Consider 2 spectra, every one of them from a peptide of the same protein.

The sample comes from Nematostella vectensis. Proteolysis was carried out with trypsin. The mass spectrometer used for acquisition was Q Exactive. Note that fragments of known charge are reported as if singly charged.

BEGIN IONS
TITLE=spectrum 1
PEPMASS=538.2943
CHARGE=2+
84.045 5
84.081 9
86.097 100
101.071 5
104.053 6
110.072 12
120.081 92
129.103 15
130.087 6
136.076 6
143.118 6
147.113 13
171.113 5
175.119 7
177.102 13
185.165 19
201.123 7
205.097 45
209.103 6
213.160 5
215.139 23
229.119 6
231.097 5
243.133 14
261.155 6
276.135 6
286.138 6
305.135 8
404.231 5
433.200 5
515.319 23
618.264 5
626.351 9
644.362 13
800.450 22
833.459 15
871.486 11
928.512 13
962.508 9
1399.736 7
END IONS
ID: FGAGVEPTGLK [99%]
Peak labels:
immonium E-18 84.045
immonium K-17 84.081
immonium L/I 86.097
immonium F 120.081
y_1-18 129.103
y_1-17 130.087
GL-28 internal 143.118
y_1 147.113
GL internal 171.113
a_2 177.102
VE-28 internal 201.123
b_2 205.097
VE internal 229.119
b_3 276.135
GVE internal 286.138
y_5 515.319
y_6-18 626.351
y_6 644.362
y_8 800.450
y_9 871.486
y_10 928.512

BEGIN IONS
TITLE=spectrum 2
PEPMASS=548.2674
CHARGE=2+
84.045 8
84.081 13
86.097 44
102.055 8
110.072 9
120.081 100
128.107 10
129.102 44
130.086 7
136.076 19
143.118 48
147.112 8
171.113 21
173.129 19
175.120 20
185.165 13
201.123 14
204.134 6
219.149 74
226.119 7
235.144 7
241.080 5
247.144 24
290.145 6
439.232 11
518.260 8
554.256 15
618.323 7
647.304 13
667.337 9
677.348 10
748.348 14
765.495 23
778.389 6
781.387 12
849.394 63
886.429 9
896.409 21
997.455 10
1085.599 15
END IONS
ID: FVTTEVEDR [99%]
Peak labels:
immonium E-18 84.045
immonium E 102.055
immonium F 120.081
VT-28 internal 173.129
y_1 175.120
VT internal 201.123
a_2 219.149
b_2 247.144
y_2 290.145
y_4 518.260
y_5 647.304
b_6 677.348
y_6 748.348
y_7 849.394

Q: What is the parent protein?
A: Calponin-homology (CH) domain-containing protein (NEMVEDRAFT_v1g239614, A7RNL3).